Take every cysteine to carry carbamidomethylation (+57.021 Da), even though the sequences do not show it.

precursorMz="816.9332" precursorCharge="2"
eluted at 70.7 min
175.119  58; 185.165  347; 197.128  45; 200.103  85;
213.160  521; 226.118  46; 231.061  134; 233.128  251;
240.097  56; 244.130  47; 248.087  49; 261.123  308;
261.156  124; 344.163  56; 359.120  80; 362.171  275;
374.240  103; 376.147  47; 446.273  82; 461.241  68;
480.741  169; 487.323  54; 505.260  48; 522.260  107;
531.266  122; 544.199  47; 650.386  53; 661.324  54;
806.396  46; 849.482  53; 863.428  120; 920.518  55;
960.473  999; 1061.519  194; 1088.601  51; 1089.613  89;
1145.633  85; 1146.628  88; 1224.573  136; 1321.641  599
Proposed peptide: VIVPYTPGGSTDTVAR (prob. 99%)
Modified residues: none; Molecular formula: C72H117N19O24; Error: -0.0 ppm; Matched intensity: 74%; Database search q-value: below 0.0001; Taxon: Cupriavidus metallidurans; Measured neutral mass: 1631.852 Da
What each peak is: 960.473: y10; 1321.641: y13; 213.160: b2; 185.165: a2; 261.123: internal PY; 362.171: internal PYT; 233.128: internal PY-CO; 1061.519: y11; 480.741: y10^2; 531.266: y11^2; 863.428: y9; 522.260: y11-H2O^2; 446.273: y4; 461.241: internal VPYT; 175.119: y1; 344.163: internal PYT-H2O; 661.324: y13^2; 806.396: y8; 197.128: internal VP

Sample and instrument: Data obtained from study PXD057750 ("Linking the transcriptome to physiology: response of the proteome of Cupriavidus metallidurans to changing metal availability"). Taxon: Cupriavidus metallidurans CH34. The sample: medium: Tris-buffered mineral salt medium with sodium gluconate. Digestion: trypsin. Acquisition: HCD on Orbitrap Exploris 480.